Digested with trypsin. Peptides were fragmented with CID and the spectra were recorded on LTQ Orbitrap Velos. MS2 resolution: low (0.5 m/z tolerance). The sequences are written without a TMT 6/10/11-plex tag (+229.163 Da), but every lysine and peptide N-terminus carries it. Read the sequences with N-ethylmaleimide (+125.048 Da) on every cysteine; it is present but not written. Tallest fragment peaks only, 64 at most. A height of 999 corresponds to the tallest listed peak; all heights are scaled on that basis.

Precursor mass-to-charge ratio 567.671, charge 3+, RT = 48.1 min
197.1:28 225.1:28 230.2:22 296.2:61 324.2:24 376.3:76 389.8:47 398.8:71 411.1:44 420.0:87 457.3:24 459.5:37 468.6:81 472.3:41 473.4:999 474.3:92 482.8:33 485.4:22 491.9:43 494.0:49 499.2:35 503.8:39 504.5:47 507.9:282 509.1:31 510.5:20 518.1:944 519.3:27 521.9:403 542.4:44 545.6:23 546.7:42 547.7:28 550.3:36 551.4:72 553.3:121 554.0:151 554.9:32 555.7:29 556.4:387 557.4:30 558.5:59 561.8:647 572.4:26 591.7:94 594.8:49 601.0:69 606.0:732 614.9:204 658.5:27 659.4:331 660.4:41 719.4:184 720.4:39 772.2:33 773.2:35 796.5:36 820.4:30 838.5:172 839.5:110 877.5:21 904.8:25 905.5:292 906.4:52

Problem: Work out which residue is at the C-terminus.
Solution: Lysine [K].

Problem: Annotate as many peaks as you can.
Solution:
376.3	y1
473.4	y2
572.4	y3
659.4	y4
796.5	y5
398.8	y5^2
491.9	y6^2
420.0	y8^3
719.4	b4
905.5	b5
521.9	b6^2
614.9	b8^2
606.0	b8-18^2
561.8	prec-18^3
474.3	y2 isotope
660.4	y4 isotope
720.4	b4 isotope
906.4	b5 isotope

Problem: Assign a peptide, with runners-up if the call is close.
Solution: LTFQWHSVPK [0.99]

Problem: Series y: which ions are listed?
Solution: y1, y2, y3, y4, y5, y6 and y8.

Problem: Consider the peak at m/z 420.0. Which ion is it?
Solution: m/z 420.0 represents y8^3, namely the last 8 residues (FQWHSVPK), charge 3+.

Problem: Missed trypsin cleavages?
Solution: Zero.